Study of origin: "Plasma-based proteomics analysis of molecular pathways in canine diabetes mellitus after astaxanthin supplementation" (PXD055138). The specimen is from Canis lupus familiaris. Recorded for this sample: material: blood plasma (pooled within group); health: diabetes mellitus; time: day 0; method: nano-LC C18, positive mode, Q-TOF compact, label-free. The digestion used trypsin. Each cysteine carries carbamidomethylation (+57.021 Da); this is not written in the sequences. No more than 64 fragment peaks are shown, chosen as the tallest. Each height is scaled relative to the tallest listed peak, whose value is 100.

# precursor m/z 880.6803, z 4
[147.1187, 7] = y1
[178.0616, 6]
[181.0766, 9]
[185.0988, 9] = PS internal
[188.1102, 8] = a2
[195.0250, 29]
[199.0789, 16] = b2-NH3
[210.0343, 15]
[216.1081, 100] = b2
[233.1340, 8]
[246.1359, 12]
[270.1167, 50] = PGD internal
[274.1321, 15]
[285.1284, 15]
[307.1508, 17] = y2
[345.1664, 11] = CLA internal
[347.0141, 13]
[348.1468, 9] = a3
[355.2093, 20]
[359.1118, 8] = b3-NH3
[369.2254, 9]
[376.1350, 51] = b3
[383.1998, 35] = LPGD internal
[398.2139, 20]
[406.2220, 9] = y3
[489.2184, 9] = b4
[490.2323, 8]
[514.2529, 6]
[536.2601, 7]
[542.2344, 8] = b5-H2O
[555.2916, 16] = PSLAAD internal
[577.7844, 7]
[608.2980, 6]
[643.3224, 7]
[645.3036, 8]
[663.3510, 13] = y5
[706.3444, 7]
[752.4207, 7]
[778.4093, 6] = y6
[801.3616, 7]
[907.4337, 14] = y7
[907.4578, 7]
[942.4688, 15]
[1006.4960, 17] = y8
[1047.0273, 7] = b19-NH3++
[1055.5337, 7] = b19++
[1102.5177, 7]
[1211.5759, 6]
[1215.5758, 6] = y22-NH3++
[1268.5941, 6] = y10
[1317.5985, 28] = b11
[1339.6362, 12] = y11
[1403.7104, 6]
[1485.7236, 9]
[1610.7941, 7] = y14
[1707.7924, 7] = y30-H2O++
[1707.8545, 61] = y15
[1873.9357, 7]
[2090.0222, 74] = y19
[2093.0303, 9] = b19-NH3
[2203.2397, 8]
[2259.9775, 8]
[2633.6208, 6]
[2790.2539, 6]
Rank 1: SQCLAEVERDELPGDLPSLAADFVEDKEVCK
Certainty: fairly high, 90%
Formula: C149H239N39O55S2
Explained intensity: 66%
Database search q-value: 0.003
Source protein: Albumin (ALB, P49822)
Position in protein: 311-341
Order not fixed by the main ion series: S1-Q2, A5-E11, P13-L16, S18-L19, D22-F23, K27-E28